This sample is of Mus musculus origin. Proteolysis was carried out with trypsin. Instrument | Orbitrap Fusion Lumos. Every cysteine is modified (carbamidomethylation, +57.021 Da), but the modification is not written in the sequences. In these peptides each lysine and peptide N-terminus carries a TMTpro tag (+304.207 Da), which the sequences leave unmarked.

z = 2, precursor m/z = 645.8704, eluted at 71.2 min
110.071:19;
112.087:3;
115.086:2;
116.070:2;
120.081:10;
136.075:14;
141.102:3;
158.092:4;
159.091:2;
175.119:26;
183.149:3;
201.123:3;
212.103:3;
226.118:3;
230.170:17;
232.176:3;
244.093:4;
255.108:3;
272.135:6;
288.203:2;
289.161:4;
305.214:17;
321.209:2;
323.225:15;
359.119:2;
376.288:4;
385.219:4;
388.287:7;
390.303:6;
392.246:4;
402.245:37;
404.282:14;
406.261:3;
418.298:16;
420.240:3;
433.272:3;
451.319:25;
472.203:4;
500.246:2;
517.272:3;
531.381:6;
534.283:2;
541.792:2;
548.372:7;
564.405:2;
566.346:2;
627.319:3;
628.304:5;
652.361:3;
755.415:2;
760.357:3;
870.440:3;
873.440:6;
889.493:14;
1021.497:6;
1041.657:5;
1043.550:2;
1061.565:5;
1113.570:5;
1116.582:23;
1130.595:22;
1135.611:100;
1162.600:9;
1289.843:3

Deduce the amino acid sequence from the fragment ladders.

Converting the precursor at m/z 645.8704 (2+) to neutral mass gives 1289.726 Da.

y fragments, read from the C-terminus, starting with one water and one proton (19.018):
y1 175.119: +156.101 = R
y2 289.161: +114.042 = N
y3 402.245: +113.084 = L/I
y4 517.272: +115.027 = D
y6 760.357: +243.085 = a gap, perhaps D + Q, or E + N, or G + W
y7 873.440: +113.083 = L/I
Subtracting the last y ion from MH+: 417.29 = L/I with the terminal +304.21

b ladder as read from the N-terminus, with a proton (1.007) as the base:
b1 418.298: +417.291 = L/I with the terminal +304.21
b2 531.381: +113.083 = L/I
b? 889.493: +358.112 = an unresolved gap
Remaining mass between the last b ion and MH+ - H2O: 383.23 = an unresolved gap

From these steps alone: LL{243.085}DLNR. Mass does not tell L from I, so L stands for either.

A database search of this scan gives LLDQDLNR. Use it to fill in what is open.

243.085 = DQ (calculated 243.086)
Its calculated mass is 1289.726 Da, and the precursor gives 1289.726.

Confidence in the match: almost certain
Ions assigned:
m/z 112.09: imm(R-NH3)
m/z 158.09: y1-NH3
m/z 175.12: y1
m/z 272.14: y2-NH3
m/z 289.16: y2
m/z 305.21: cleaved tag
m/z 359.12: internal DQD
m/z 385.22: y3-NH3
m/z 390.30: a1
m/z 402.25: y3
m/z 418.30: b1
m/z 472.20: internal LDQD
m/z 500.25: y4-NH3
m/z 517.27: y4
m/z 531.38: b2
m/z 627.32: y5-H2O
m/z 628.30: y5-NH3
m/z 760.36: y6
m/z 873.44: y7
m/z 889.49: b5